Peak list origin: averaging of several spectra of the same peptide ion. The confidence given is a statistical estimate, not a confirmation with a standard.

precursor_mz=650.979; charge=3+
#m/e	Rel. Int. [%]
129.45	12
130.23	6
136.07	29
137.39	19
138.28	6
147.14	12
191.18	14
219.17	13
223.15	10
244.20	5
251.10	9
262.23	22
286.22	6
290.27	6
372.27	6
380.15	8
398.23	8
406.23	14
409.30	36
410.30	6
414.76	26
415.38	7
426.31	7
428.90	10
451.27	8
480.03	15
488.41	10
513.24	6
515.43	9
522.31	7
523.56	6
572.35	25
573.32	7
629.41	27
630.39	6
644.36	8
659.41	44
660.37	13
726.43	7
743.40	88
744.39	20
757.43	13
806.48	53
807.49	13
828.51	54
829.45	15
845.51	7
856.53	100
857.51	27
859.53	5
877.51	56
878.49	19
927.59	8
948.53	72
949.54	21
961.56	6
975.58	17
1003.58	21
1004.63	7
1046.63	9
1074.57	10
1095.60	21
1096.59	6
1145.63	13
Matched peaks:
* 147.14 = y1 +K
* 262.23 = y2 +D
* 409.30 = y3 +F
* 572.35 = y4 +Y
* 659.41 = y5 +S
* 806.48 = y6 +F
* 877.51 = y7 +A
* 948.53 = y8 +A
* 1095.60 = y9 +F
* 629.41 = b5
* 743.40 = b6 +N
* 372.27 = b6^2
* 856.53 = b7 +L
* 428.90 = b7^2
* 1003.58 = b8 +F
* 1074.57 = b9 +A
* 1145.63 = b10 +A
* 845.51 = b14^2
* 244.20 = y2-H2O
* 859.53 = y7-H2O
* 726.43 = b6-NH3
* 828.51 = a7
* 136.07 = imm Y
* 410.30 = y3+i
* 630.39 = b5+i
* 660.37 = y5+i
* 744.39 = b6+i
* 807.49 = y6+i
* 857.51 = b7+i
* 878.49 = y7+i
* 949.54 = y8+i
* 1004.63 = b8+i
* 1096.59 = y9+i
Putative peptide: VEREDNLFAAFSYFDK (prob. 99%)
Modifications: none; Formula: C90H127N21O28; Calculated monoisotopic mass: 1949.9159 Da; Cleavages seen: 11 of 15

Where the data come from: Organism(s): Zea mays. Peptides were fragmented with HCD. Fragment tolerance: 0.5 m/z.